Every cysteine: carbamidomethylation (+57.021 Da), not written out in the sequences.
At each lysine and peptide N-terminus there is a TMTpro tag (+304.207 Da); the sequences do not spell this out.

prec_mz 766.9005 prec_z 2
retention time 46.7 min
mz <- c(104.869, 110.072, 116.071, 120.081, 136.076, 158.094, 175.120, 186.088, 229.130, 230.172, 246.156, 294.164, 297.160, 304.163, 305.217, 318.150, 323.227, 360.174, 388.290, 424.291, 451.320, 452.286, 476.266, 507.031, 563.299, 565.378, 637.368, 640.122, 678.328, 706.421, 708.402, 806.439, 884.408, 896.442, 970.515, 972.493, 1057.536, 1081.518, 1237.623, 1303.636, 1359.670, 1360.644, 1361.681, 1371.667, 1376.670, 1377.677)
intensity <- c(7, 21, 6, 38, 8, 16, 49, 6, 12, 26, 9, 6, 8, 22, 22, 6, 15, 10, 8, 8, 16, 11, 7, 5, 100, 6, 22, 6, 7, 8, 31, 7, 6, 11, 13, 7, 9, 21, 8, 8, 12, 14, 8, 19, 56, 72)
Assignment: FGQAFDSVMAR, 99%
Mods: only the fixed ones
Intensity explained: 51%
Organism: Mus musculus
Neutral mass: 1531.786 Da
Residues the ladder does not order: G2-Q3, V8-M9
Peak annotations: y1+ (175.120), y2+ (246.156), y4+ (476.266), y5+ (563.299), y6+ (678.328), y8+ (896.442), y10+ (1081.518), b1+ (452.286), b3+ (637.368), b4+ (708.402), b6+ (970.515), b7+ (1057.536), y1-NH3+ (158.094), y2-NH3+ (229.130), y3-NH3+ (360.174), a1+ (424.291), int. GQ (186.088), int. SVM (318.150), F immonium (120.081), cleaved tag (305.217)

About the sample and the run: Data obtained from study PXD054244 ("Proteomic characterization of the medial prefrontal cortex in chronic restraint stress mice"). The analysed material came from Mus musculus. Sample details: material: medial prefrontal cortex. The digest was prepared with trypsin. Spectra from Orbitrap Fusion Lumos.